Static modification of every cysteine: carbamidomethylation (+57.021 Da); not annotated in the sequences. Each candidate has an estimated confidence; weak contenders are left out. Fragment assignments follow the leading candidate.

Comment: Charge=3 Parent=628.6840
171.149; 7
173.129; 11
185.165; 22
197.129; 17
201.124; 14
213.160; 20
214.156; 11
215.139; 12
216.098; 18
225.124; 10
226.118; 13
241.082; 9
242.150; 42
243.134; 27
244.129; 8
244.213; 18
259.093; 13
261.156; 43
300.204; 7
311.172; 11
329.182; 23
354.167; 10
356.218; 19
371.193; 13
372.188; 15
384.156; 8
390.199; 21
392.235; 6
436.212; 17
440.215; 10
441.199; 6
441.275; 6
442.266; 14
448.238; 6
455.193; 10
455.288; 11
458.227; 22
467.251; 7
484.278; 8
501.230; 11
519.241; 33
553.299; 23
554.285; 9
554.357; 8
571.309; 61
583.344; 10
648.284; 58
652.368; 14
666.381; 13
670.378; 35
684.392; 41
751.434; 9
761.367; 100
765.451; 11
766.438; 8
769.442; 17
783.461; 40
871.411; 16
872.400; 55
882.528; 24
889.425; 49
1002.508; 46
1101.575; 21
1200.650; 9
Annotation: 173.129 -> a2, 185.165 -> internal IV-CO, 201.124 -> b2, 213.160 -> internal IV, 214.156 -> internal QL-CO, 215.139 -> internal LE-CO, 216.098 -> internal SQ, 225.124 -> internal LE-H2O, 241.082 -> internal EE-H2O, 242.150 -> internal QL, 243.134 -> internal LE, 244.129 -> y2-NH3, 259.093 -> internal EE, 261.156 -> y2, 311.172 -> b3-H2O, 329.182 -> b3, 356.218 -> internal LEI, 371.193 -> internal QLE, 372.188 -> y3-H2O, 390.199 -> y3, 436.212 -> y7-H2O²⁺, 442.266 -> b4, 455.288 -> internal LEIV, 458.227 -> internal SQLE, 484.278 -> internal QLEI, 501.230 -> y4-H2O, 519.241 -> y4, 553.299 -> b5-H2O, 554.285 -> b5-NH3, 571.309 -> b5, 648.284 -> y5, 666.381 -> b6-H2O, 684.392 -> b6, 761.367 -> y6, 765.451 -> b7-H2O, 766.438 -> b7-NH3, 783.461 -> b7, 871.411 -> y7-H2O, 872.400 -> y7-NH3, 882.528 -> b8, 889.425 -> y7, 1002.508 -> y8, 1101.575 -> y9, 1200.650 -> y10
Proposed peptide: ISQLEIVVIQLEEENK, secure
PTMs: none | Molecular formula: C83H142N20O29 | Precursor error: +2.7 ppm | Intensity explained: 83% | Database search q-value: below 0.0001 | From protein: TLDc domain-containing protein (EHI_134660, C4M015) | Protein's organism: Entamoeba histolytica | Order not fixed by the main ion series: I1-S2, N15-K16

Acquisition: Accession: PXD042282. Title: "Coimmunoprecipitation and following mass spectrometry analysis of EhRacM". The sample material stems from Entamoeba histolytica HM-1:IMSS. Proteins were cut into peptides with trypsin. The measurements were made on Orbitrap Fusion Lumos.